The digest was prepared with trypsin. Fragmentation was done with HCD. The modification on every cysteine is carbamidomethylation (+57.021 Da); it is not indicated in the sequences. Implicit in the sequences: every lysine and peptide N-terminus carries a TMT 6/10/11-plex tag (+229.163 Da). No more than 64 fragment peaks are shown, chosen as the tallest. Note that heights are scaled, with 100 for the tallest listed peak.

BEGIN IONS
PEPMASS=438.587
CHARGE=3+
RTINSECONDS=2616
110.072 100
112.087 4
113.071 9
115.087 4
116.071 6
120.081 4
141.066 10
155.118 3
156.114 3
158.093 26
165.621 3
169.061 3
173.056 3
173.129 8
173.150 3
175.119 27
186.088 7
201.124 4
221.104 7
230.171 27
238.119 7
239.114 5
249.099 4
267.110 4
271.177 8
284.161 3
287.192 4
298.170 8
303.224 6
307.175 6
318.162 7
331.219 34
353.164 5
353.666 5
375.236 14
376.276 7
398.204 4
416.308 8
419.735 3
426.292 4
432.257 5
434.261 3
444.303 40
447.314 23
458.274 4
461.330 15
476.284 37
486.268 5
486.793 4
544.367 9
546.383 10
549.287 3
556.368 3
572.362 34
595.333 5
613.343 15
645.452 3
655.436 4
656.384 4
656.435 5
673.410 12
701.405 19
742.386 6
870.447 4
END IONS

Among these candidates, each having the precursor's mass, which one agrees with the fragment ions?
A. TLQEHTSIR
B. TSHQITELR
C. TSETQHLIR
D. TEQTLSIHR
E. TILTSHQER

It is A, TLQEHTSIR.

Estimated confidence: probable
Annotation: 175.119 [y1], 375.236 [y3], 476.284 [y4], 613.343 [y5], 307.175 [y5++], 742.386 [y6], 870.447 [y7], 331.219 [b1], 444.303 [b2], 572.362 [b3], 701.405 [b4], 419.735 [b5++], 158.093 [y1-NH3], 271.177 [y2-NH3], 458.274 [y4-H2O], 595.333 [y5-H2O], 298.170 [y5-H2O++], 426.292 [b2-H2O], 303.224 [a1], 416.308 [a2], 544.367 [a3], 673.410 [a4], 173.129 [SI-CO internal], 201.124 [SI internal], 221.104 [HT-H2O internal], 239.114 [HT internal], 249.099 [EH-H2O internal], 267.110 [EH internal], 110.072 [H immonium], 112.087 [R-NH3 immonium], 230.171 [cleaved tag]